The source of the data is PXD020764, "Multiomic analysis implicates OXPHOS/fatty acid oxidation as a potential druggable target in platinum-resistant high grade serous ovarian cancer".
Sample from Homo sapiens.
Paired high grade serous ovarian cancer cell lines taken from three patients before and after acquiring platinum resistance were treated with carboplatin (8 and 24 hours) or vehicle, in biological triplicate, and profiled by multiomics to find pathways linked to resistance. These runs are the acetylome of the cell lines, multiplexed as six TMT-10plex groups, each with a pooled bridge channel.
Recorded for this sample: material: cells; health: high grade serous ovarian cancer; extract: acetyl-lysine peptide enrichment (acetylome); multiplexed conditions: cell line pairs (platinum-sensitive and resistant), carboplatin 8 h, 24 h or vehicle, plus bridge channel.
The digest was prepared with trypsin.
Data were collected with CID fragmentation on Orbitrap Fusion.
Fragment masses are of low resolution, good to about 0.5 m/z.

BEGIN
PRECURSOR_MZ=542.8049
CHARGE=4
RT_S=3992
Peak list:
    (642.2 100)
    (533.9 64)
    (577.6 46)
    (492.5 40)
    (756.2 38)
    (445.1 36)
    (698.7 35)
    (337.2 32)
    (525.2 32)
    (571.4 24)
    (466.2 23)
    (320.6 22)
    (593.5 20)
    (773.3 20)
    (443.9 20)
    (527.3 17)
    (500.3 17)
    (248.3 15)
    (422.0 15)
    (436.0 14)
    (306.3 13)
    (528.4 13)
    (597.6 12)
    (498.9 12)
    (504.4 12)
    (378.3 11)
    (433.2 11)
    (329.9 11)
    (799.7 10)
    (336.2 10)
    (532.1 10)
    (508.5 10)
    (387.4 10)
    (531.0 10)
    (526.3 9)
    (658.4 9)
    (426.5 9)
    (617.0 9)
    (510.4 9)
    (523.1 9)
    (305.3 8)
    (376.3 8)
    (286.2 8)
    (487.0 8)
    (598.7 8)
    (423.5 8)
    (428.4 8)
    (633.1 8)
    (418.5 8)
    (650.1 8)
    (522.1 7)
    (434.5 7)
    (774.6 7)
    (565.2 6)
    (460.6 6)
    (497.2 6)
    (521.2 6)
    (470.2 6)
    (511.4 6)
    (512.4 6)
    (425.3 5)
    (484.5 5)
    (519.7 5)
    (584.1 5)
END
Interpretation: (+229.16)-AAQASDLEK(+42.01)IHLDEK(+229.16)
Assignment confidence: 0.99
Lower-ranked matches: none
Mods: a TMT 6/10/11-plex tag on the N-terminus, acetylation on K9 and a TMT 6/10/11-plex tag on K15
Mass error: +0.7 ppm
Bonds covered: 9 of 14
From protein: Transaldolase (TALDO1, P37837)
Position in protein: 278-292
Species: Homo sapiens
Observed mass: 2167.190 Da
Order not fixed by the main ion series: A1-Q3, H11-E14
Matched peaks: 376.3 = y1 +K(+229.16); 492.5 = y6^2; 577.6 = y7^2 +K(+42.01); 642.2 = y8^2 +E; 698.7 = y9^2 +L; 466.2 = y9^3; 756.2 = y10^2 +D; 799.7 = y11^2 +S; 500.3 = b3 +(+229.16)-AAQ; 571.4 = b4 +A; 658.4 = b5 +S; 773.3 = b6 +D; 443.9 = b7^2 +L; 508.5 = b8^2 +E; 593.5 = b9^2 +K(+42.01); 650.1 = b10^2 +I